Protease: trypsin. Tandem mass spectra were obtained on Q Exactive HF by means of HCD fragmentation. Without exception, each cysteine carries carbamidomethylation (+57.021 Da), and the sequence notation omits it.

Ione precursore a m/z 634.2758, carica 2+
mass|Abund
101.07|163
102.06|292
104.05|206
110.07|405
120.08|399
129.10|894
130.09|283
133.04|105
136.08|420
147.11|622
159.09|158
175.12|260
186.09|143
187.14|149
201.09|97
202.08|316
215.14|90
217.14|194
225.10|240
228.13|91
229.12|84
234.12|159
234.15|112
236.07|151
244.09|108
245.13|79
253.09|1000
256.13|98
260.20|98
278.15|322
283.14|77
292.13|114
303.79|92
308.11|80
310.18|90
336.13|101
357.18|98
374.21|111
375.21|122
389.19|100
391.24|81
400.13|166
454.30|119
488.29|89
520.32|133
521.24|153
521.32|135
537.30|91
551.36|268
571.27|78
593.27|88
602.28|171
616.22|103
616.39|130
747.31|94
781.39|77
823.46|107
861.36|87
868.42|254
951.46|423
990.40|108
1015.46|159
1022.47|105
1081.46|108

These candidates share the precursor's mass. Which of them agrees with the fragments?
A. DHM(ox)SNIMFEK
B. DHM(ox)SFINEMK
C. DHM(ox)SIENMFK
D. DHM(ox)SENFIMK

DHM(ox)SFINEMK (B).

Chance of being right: 99%
Matched peaks:
- 147.11: y1+ +K
- 278.15: y2+ +M
- 521.24: y4+ +NE
- 781.39: y6+ +FI
- 868.42: y7+ +S
- 1015.46: y8+ +M(ox)
- 253.09: b2+ +DH
- 400.13: b3+ +M(ox)
- 747.31: b6+ +SFI
- 861.36: b7+ +N
- 990.40: b8+ +E
- 129.10: y1-H2O+
- 130.09: y1-NH3+
- 389.19: y3-H2O+
- 951.46: y8-CH4SO+
- 336.13: b3-CH4SO+
- 616.22: b5-H2O+
- 225.10: a2+
- 602.28: precursor-CH4SO++
- 357.18: int. INE
- 102.06: immonium E
- 104.05: immonium M
- 110.07: immonium H
- 120.08: immonium F